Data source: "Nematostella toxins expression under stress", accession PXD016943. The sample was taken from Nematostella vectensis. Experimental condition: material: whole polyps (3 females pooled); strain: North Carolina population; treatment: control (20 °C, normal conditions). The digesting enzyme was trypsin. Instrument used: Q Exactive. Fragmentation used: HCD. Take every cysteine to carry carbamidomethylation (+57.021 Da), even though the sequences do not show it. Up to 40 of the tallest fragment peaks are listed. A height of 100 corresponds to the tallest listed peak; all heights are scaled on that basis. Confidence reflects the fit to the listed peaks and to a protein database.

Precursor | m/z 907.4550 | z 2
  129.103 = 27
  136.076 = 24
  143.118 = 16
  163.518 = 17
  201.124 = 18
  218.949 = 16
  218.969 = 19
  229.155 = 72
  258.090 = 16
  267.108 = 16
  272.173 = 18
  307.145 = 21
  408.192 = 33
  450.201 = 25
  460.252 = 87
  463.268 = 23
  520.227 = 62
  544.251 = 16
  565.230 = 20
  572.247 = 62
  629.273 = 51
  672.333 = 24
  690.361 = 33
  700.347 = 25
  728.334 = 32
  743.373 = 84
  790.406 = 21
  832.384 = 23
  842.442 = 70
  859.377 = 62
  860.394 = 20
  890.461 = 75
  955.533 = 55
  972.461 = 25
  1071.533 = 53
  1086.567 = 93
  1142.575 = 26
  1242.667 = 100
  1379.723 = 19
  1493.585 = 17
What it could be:
1. YAAEHGVMIVAPDTSPR - 99%
Modified residues: none
Monoisotopic mass: 1812.8829 Da
Backbone bonds with an ion: 11 of 16
From protein: S-formylglutathione hydrolase (NEMVEDRAFT_v1g243067, A7S5U3)
Organism: Nematostella vectensis
Neutral mass: 1812.895 Da
Residues the ladder does not order: Y1-A2, A3-E4, P12-D13, T14-S15, P16-R17
Peaks accounted for:
y12: 1242.667
y10: 1086.567
y4: 460.252
y7: 743.373
y8: 842.442
b8: 859.377
b5: 572.247
y9: 955.533
b10: 1071.533
b6: 629.273
y13^2: 690.361
b7: 728.334
b11: 1142.575
a7: 700.347
b9: 972.461
y6: 672.333
immonium Y: 136.076
y15^2: 790.406
y13: 1379.723
y2: 272.173
a5: 544.251
int(EH): 267.108